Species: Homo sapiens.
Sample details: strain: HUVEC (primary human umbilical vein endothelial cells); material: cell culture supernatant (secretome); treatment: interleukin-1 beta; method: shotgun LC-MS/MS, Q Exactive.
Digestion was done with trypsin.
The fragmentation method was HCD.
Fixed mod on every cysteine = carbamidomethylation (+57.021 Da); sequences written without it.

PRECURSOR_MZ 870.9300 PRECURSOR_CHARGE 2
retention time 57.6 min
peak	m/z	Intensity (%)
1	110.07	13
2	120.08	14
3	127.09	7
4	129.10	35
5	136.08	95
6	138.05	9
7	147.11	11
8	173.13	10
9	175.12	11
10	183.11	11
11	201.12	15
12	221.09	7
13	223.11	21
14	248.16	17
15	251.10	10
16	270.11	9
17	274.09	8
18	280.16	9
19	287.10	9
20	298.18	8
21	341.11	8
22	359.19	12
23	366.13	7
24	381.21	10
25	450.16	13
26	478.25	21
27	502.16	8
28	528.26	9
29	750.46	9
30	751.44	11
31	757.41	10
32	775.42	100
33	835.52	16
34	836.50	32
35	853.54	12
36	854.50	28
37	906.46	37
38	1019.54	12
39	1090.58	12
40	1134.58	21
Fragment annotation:
| m/z | ion |
|---|---|
| 147.11 | y1 +K |
| 248.16 | y2 +T |
| 478.25 | y4 +TE |
| 775.42 | y7 +PSL |
| 906.46 | y8 +M |
| 1019.54 | y9 +L |
| 1090.58 | y10 +A |
| 201.12 | b2 +IS |
| 129.10 | y1-H2O |
| 359.19 | y3-H2O |
| 757.41 | y7-H2O |
| 183.11 | b2-H2O |
| 173.13 | a2 |
| 221.09 | int YG |
| 223.11 | int SY-CO |
| 251.10 | int SY |
| 280.16 | int PSL-H2O |
| 287.10 | int GND |
| 298.18 | int PSL |
| 528.26 | int PSLTE |
| 136.08 | immonium Y |
Hits:
#1 ISYGNDALMPSLTETK via the M+1 peak - fairly high, 90%
Elemental formula: C75H122N18O27S
Calculated mass: 1738.8448 Da
Species: Homo sapiens